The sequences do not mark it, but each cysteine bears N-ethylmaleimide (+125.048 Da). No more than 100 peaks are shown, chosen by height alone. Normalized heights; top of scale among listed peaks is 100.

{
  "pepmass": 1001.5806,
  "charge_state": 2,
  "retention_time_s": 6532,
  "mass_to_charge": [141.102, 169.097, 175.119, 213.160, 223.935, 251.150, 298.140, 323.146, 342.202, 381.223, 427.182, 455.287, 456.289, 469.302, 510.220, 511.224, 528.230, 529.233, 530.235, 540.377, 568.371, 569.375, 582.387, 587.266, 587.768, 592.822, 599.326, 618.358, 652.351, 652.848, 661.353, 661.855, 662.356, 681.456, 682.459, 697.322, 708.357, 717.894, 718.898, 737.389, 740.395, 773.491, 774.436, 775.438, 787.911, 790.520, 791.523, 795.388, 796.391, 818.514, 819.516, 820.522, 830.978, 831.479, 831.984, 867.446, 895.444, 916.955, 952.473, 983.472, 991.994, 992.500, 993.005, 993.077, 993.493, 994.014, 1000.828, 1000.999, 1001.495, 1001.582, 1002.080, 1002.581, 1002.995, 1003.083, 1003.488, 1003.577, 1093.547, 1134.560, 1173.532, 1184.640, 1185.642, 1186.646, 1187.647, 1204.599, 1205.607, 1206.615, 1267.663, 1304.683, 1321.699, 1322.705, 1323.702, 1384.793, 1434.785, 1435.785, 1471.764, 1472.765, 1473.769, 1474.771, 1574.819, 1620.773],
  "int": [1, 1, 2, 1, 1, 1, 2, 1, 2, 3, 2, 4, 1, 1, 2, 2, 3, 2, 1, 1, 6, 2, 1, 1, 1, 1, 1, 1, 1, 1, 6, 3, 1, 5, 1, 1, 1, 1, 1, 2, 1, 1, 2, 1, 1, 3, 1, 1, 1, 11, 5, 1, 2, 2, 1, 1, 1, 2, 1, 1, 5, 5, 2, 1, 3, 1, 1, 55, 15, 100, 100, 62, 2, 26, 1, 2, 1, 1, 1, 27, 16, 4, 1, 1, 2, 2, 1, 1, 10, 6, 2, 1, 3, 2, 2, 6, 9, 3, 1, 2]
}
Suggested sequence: LVELLLHPQQNVSTAALR (0.50); or LVELLIHPQQNVSTAALR (0.50)
Precursor neutral mass: 2001.147 Da
Peak labels (first sequence):
y1: 175.119
b2: 213.160
internal LH: 251.150
b3: 342.202
b4: 455.287
b4 isotope: 456.289
internal ELLL: 469.302
a5: 540.377
b5: 568.371
b5 isotope: 569.375
y11++: 592.822
y6: 618.358
y12-H2O++: 652.351
y12-H2O++ isotope: 652.848
y12++: 661.353
y12++ isotope: 661.855
y12++ 2nd isotope: 662.356
b6: 681.456
b6 isotope: 682.459
y13++: 717.894
y14++: 774.436
a7: 790.520
a7 isotope: 791.523
b7: 818.514
b7 isotope: 819.516
b7 2nd isotope: 820.522
y15++: 830.978
y15++ isotope: 831.479
y15++ 2nd isotope: 831.984
parent++: 1001.582
parent++ isotope: 1002.080
parent++ 2nd isotope: 1002.581
parent++ 3rd isotope: 1003.083
y11: 1184.640
y11 isotope: 1185.642
y11 2nd isotope: 1186.646
y11 3rd isotope: 1187.647
y12-NH3: 1304.683
y12: 1321.699
y12 isotope: 1322.705
y12 2nd isotope: 1323.702
b12: 1384.793
y13: 1434.785
y13 isotope: 1435.785

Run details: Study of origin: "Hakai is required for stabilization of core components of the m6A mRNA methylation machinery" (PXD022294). The biological source of the sample is Drosophila melanogaster. Experimental condition: strain: S2R+; material: cells; silac mix: Hakai knockdown (heavy) vs lacZ control knockdown (light), forward. Protease: trypsin. Data were collected with HCD fragmentation on Q Exactive Plus.